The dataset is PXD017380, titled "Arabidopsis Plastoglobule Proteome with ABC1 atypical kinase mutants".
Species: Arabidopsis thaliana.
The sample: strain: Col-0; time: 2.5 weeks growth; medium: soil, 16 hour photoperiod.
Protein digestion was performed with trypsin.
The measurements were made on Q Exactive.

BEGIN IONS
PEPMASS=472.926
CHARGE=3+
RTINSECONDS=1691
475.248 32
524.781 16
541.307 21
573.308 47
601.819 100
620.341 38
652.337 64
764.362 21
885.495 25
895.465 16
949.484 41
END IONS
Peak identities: 764.362 y6, 949.484 y8 +GK, 475.248 y8^2+, 524.781 y9^2+ +V, 573.308 y10^2+ +P, 601.819 y11^2+ +G, 652.337 y12^2+ +T, 541.307 y10-CH4SO^2+, 620.341 y12-CH4SO^2+, 895.465 b9-H2O
Call: ITGPVGKEMLM(+15.99)PK (toss-up, 45%); else ITGPVGKEM(+15.99)LMPK (long shot, 25%); else LTGPVGKEM(+15.99)LMPK (long shot, 25%)
Precursor neutral mass: 1415.756 Da